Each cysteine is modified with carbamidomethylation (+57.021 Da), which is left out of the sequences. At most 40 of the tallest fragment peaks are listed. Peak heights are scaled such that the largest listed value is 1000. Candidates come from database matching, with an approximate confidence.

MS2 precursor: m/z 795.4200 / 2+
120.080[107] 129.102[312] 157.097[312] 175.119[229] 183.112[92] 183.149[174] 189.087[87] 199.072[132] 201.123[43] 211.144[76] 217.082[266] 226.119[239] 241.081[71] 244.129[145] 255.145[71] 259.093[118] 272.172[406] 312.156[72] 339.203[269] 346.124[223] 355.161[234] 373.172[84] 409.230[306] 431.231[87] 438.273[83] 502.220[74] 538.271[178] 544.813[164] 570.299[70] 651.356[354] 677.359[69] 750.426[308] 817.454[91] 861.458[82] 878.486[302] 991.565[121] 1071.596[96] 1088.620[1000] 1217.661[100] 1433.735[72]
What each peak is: 175.119 = y1, 272.172 = y2, 409.230 = y3, 538.271 = y4, 651.356 = y5, 750.426 = y6, 878.486 = y7, 991.565 = y8, 1088.620 = y9, 544.813 = y9^2, 1217.661 = y10, 1433.735 = y12, 157.097 = b1, 244.129 = b2, 373.172 = b3, 255.145 = y2-NH3, 861.458 = y7-NH3, 431.231 = y7-NH3^2, 1071.596 = y9-NH3, 226.119 = b2-H2O, 355.161 = b3-H2O, 129.102 = a1, 183.149 = int(PL-CO), 189.087 = int(SE-CO), 199.072 = int(SE-H2O), 211.144 = int(PL), 217.082 = int(SE), 241.081 = int(EE-H2O), 259.093 = int(EE), 339.203 = int(PLQ), 346.124 = int(SEE), 438.273 = int(PLQV)
Sequences that fit:
  [Carbamyl]-LSEEPLQVLEHPR | 0.99
PTMs: carbamylation on the N-terminus | Chemical formula: C69H112N20O23 | Protein: Endoplasmic reticulum aminopeptidase 1 (ERAP1, Q9NZ08) | Position in protein: 115-127 | Species: Homo sapiens | Order not fixed by the main ion series: none

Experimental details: The sample material stems from Homo sapiens. Conditions of this sample: material: lung tissue; clinical group: lung squamous cell carcinoma tumor; method: label-free LC-MS/MS, Q Exactive, basic reversed-phase fractionation; fraction: bRPLC fraction 10. The peptides result from digestion with trypsin. Fragmentation was done with HCD.